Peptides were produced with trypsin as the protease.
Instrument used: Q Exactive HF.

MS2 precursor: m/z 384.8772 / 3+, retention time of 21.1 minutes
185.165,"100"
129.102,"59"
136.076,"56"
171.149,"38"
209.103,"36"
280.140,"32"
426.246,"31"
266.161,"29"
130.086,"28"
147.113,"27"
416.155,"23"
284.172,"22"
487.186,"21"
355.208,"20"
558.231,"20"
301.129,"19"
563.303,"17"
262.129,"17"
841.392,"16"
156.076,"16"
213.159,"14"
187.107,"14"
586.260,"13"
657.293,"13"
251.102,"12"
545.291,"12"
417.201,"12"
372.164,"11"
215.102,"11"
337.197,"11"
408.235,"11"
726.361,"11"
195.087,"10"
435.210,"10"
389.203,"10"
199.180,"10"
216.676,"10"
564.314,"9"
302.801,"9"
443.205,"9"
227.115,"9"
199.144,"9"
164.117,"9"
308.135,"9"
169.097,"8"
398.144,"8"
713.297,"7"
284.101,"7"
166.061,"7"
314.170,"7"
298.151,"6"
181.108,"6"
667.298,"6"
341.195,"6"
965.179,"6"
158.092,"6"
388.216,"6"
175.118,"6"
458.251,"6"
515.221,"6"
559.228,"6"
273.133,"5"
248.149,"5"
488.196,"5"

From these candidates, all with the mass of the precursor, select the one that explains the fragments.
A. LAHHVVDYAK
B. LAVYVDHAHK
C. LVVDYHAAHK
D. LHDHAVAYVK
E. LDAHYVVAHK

It's C: LVVDYHAAHK.

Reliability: 99%
Peak assignments: a2 = 185.165; y1-H2O = 129.102; Y immonium = 136.076; int. HAA = 280.140; y4 = 426.246; y2-H2O = 266.161; y1-NH3 = 130.086; y1 = 147.113; int. DYH = 416.155; y2 = 284.172; y3 = 355.208; y5 = 563.303; y7 = 841.392; b2 = 213.159; int. HAAH = 417.201; int. YHA = 372.164; y3-H2O = 337.197; y4-H2O = 408.235; y6 = 726.361; int. YHAA = 443.205; int. VVD = 314.170; int. VDYH = 515.221